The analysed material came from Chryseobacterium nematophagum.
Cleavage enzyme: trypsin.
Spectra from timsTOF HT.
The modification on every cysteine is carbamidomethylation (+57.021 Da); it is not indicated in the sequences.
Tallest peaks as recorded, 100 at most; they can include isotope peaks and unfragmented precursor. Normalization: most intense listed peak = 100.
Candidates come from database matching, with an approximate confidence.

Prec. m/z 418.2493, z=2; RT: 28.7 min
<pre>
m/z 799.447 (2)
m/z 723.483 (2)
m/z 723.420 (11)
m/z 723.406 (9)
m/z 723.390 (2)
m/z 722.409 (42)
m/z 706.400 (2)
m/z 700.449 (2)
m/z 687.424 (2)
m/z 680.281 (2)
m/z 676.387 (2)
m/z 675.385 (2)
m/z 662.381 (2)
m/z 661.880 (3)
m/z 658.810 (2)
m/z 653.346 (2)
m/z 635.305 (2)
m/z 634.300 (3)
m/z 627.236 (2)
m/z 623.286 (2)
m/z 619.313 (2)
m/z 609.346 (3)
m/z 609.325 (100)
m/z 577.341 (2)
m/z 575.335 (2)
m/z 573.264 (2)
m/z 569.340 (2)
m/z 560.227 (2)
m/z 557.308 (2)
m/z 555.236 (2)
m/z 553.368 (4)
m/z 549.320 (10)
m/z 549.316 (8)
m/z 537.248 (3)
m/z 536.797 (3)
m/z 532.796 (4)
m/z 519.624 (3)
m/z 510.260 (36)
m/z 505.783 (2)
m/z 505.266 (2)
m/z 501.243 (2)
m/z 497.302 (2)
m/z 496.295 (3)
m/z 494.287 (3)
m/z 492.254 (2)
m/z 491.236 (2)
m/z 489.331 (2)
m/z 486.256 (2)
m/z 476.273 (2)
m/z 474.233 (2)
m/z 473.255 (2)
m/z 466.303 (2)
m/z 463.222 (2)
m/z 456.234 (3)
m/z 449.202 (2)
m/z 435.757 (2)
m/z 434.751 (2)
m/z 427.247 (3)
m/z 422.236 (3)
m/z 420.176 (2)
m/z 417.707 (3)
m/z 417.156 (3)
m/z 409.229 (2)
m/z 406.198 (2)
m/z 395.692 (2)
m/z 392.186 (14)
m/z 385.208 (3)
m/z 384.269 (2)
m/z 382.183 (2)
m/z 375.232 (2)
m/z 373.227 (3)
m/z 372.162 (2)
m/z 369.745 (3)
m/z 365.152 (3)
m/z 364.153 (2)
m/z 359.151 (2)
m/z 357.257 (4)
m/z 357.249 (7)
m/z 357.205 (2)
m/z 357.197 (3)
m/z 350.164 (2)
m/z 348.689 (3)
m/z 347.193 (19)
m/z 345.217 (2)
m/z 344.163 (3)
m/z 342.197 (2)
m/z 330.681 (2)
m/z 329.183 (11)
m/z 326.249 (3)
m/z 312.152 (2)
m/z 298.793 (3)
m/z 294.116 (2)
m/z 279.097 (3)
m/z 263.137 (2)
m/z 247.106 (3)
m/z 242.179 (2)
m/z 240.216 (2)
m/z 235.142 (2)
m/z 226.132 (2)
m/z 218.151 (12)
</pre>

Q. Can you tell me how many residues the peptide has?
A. Length: 7 residues.

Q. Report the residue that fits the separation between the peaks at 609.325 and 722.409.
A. Difference 113.084, in line with leucine or isoleucine (L/I) (residue mass 113.084).

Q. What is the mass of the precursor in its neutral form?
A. The neutral mass is 834.484 Da, from (m/z − 1.00728) × 2.

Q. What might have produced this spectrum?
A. LLVYEAK (98%)

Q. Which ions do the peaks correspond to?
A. 218.151 y2, 326.249 b3, 329.183 y3-H2O, 347.193 y3, 364.153 internal YEA, 392.186 internal VYE, 463.222 internal VYEA, 492.254 y4-H2O, 505.266 internal LVYE, 510.260 y4, 609.325 y5, 722.409 y6, 723.406 y6 isotope

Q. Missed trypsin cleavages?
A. No missed sites.

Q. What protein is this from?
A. Peptidylprolyl isomerase (D1632_14250, A0A3M7L9P6), residues 79 to 85; it is shared, with other genes numbering 1.

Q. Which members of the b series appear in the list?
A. b3.